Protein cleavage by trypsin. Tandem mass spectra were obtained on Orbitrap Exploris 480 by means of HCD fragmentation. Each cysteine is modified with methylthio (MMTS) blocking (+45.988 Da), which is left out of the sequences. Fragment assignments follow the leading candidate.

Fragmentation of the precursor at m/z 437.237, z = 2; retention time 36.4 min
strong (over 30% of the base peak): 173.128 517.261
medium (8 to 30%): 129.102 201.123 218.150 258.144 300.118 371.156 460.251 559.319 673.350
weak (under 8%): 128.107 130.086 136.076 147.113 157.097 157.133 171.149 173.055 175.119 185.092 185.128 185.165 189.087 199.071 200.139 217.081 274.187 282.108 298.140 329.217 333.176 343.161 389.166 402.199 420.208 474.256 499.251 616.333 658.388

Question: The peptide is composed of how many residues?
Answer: 9 residues.

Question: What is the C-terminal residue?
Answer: Lysine (K).

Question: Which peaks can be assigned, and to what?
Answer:
129.102: y1-H2O
130.086: y1-NH3
147.113: y1
157.097: internal GV
173.128: a2
185.092: internal PS
200.139: y2-H2O
201.123: b2
218.150: y2
258.144: b3
282.108: internal PSD-H2O
300.118: internal PSD
333.176: y3
371.156: internal PSDA
402.199: y4-H2O
420.208: y4
499.251: y5-H2O
517.261: y5
616.333: y6
673.350: y7

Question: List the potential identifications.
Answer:
1. SLGVPSDAK (very high, 99%)

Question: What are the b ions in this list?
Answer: b2 and b3.

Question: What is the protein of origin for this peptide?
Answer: Uncharacterized protein (Mp_1g18680, A0AAF6ARM8), residues 768 to 776; the same sequence is also encoded elsewhere (other genes: 1).